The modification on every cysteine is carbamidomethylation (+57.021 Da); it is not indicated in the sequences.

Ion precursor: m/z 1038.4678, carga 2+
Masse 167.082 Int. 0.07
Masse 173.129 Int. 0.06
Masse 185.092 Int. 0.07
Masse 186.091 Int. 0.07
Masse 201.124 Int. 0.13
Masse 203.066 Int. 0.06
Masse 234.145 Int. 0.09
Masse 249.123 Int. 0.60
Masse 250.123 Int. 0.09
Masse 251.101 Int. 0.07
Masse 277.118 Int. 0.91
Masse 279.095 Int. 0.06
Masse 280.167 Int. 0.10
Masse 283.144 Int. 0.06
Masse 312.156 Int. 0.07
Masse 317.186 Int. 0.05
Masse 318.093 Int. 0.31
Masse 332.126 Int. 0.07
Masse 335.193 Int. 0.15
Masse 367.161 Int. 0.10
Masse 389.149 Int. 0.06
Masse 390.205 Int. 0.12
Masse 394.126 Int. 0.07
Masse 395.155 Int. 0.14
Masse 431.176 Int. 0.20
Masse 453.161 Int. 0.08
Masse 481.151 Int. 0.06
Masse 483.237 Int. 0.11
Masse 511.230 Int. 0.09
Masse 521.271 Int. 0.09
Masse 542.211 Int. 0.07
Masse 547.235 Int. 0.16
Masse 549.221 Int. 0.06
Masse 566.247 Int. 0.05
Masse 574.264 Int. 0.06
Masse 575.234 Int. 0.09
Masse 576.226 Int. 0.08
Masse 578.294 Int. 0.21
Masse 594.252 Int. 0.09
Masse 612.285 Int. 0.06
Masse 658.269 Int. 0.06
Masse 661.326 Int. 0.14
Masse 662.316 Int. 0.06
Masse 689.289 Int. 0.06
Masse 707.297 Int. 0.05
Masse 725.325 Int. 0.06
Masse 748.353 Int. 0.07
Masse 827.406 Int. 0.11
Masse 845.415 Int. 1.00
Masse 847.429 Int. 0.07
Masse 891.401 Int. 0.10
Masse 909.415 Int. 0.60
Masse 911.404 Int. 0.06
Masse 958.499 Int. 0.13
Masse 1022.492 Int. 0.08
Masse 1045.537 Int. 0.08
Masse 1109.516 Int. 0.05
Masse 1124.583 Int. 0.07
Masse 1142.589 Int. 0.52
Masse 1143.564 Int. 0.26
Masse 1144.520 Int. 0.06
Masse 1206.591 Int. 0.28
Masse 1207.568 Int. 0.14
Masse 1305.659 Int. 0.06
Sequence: FELSDDYPSLPSM(ox)GWTSK (secure)
Modified residues: oxidation on M13; Formula: C93H134N20O32S; Theoretical neutral mass: 2074.9194 Da; Matched intensity: 65%; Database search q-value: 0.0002; Protein match: Beta-crystallin A2 (Cryba2, Q9JJV1); Position in protein: 121-138; Taxon: Mus musculus; Measured neutral mass: 2074.921 Da
Assignments: y8-CH4SO 845.42, b2 277.12, y8 909.42, a2 249.12, y11-CH4SO 1142.59, internal SDD 318.09, y11 1206.59, y5 578.29, internal LSDD 431.18, y3 335.19, y9-CH4SO 958.50, b3 390.21, y8-H2O 891.40, y2 234.15, internal PSM(ox)GW 575.23, y4 521.27, y10-CH4SO 1045.54, y9 1022.49, internal DDY 394.13, internal PSM(ox) 332.13, internal PSM(ox)G 389.15, y6 725.33, b6-H2O 689.29, y10 1109.52, y3-H2O 317.19, b6 707.30

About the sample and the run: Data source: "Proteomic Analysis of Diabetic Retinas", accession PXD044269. The sample material stems from Mus musculus. The sample: strain: C57BL/6J; material: retina; extract: global proteome (no glycan enrichment). Cleaved with trypsin. MS/MS on LTQ Orbitrap Velos, fragmentation by HCD.